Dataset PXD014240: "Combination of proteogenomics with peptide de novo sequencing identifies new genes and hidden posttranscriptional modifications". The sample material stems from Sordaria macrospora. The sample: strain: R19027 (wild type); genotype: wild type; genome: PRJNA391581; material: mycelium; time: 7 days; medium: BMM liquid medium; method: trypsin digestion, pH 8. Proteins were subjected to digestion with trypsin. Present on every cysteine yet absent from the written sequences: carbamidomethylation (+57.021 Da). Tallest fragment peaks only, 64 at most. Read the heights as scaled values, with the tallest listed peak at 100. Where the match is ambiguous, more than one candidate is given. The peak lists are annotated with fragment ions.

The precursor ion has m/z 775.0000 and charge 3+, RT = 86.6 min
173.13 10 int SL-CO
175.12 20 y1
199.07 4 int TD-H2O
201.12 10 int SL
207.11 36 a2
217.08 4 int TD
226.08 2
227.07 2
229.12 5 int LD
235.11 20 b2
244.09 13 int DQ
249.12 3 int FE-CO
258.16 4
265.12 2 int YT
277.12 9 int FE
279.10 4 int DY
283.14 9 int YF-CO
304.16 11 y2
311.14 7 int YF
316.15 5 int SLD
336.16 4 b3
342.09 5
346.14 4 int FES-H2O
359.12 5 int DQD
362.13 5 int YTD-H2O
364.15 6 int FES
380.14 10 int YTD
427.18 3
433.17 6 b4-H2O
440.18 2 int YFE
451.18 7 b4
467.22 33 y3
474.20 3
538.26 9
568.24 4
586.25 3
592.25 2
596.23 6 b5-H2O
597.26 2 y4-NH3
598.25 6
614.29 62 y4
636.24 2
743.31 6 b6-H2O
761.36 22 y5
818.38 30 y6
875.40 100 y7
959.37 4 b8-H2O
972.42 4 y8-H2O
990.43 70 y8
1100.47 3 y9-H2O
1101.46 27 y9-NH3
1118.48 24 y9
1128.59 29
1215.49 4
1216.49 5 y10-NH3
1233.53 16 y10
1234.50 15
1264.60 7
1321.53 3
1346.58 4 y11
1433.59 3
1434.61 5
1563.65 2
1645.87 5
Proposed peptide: AYTDYFESLDQDGGFFYER
Reliability: 99%
Could also be: -
Chemical formula: C107H139N23O36
Monoisotopic mass: 2321.9753 Da
From protein: Glycolipid 2-alpha-mannosyltransferase (SMACR_04663, A0A8S8ZQE2)
Protein's organism: Sordaria macrospora
Residues the ladder does not order: A1-Y2, Y5-S8